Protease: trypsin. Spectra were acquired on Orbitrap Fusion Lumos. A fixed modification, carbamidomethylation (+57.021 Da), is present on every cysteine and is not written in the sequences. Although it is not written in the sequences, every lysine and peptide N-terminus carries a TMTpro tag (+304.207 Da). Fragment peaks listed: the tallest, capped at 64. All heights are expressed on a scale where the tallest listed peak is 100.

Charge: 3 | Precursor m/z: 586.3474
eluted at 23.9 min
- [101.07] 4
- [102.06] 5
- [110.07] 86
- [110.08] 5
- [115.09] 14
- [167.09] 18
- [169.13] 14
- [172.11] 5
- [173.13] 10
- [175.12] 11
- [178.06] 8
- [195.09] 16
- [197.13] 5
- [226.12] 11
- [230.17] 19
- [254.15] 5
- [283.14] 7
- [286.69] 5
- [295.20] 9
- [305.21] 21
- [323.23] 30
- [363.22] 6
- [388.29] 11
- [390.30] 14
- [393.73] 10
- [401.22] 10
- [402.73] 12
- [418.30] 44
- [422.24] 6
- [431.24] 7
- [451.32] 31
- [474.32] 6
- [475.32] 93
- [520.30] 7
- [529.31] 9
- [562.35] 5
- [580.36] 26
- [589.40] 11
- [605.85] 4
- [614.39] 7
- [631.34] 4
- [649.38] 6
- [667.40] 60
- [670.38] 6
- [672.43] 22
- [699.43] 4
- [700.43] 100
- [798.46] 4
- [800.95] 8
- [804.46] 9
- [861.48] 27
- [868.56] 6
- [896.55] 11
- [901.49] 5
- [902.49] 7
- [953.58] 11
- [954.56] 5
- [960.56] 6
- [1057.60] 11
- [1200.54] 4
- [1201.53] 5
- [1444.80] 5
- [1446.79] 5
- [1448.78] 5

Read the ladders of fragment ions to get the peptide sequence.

The 3+ precursor at m/z 586.3474 corresponds to a neutral mass of 1756.020 Da.

y ladder, read from the C-terminal end, beginning with water plus a proton (19.018):
y1 451.32: +432.30 = K(+304.21)
y2 580.36: +129.04 = E
y3 667.40: +87.04 = S
y4 804.46: +137.06 = H
y5 861.48: +57.02 = G
y6 960.56: +99.08 = V
y7 1057.60: +97.04 = P
From the final y ion to the whole peptide (MH+): 699.43 = an open gap

Reading the b ions from the N-terminus, with a proton (1.007) as the start:
b1 418.30: +417.29 = L/I with the terminal +304.21
b2 475.32: +57.02 = G
b4 700.43: +225.11 = a gap that may be P + Q (this step gives no order)
b6 896.55: +196.12 = a gap that may be P + V (this step gives no order)
b7 953.58: +57.03 = G

These steps get as far as LG<225.11>PVGHSEK, leaving the gaps open. I and L are not distinguished.

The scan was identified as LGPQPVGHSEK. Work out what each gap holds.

- PQ: calculated 225.111, observed 225.11
The whole peptide comes to 1756.013 Da, against 1756.020 measured.

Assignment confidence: confident
Ions assigned: {"451.32": "y1", "580.36": "y2", "667.40": "y3", "804.46": "y4", "402.73": "y4++", "861.48": "y5", "431.24": "y5++", "960.56": "y6", "1057.60": "y7", "529.31": "y7++", "670.38": "y10++", "418.30": "b1", "475.32": "b2", "700.43": "b4", "896.55": "b6", "953.58": "b7", "562.35": "y2-H2O", "649.38": "y3-H2O", "393.73": "y4-H2O++", "422.24": "y5-H2O++", "520.30": "y7-H2O++", "390.30": "a1", "672.43": "a4", "868.56": "a6", "167.09": "int GH-CO", "169.13": "int PV-CO", "195.09": "int GH", "197.13": "int PV", "226.12": "int PQ", "254.15": "int PVG", "283.14": "int GPQ", "101.07": "Imm-Q", "102.06": "Imm-E", "110.07": "Imm-H", "305.21": "cleaved tag"}